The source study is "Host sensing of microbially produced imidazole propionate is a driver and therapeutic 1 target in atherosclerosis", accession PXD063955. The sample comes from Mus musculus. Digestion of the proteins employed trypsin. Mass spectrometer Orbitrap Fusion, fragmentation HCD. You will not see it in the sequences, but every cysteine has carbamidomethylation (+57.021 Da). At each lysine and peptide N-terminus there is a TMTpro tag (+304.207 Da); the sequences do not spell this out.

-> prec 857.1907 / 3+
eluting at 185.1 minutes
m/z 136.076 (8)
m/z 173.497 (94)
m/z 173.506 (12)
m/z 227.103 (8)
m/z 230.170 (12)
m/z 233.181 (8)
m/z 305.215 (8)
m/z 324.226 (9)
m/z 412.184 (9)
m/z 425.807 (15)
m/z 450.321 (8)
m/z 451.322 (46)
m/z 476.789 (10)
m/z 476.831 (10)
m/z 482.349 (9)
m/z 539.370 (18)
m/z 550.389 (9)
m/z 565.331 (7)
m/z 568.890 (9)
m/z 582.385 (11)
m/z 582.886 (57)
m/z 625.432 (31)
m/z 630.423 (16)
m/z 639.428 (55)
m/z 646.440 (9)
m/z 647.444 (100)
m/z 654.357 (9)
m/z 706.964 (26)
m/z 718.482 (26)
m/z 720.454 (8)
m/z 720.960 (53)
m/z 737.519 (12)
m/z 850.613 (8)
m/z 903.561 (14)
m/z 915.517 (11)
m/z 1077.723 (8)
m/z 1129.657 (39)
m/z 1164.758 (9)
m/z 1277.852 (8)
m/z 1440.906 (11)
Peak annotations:
mz,ion
451.32,y1+ +K
550.39,y2+ +V
647.44,y3+ +P
324.23,y3++
718.48,y4+ +A
903.56,y6+ +GQ
1129.66,y8+ +PE
565.33,y8++
737.52,b1+ +K
425.81,b2++ +L
482.35,b3++ +I
1077.72,b4+ +N
539.37,b4++
1164.76,b5+ +S
582.89,b5++
1277.85,b6+ +L
639.43,b6++
1440.91,b7+ +Y
720.96,b7++
630.42,y3-NH3+
227.10,int. PE
412.18,int. PEGQ
136.08,immonium Y
305.22,whole tag
Best hit: KLINSLYPEGQAPVK (0.99)
Mods: only the fixed ones | Chemical formula: C100[13C]21H200N22[15N]6O31 | Cleavages seen: 12 of 14 | Protein match: Transgelin-2 (Tagln2, Q9WVA4) | Cleavage: one end was not made by the enzyme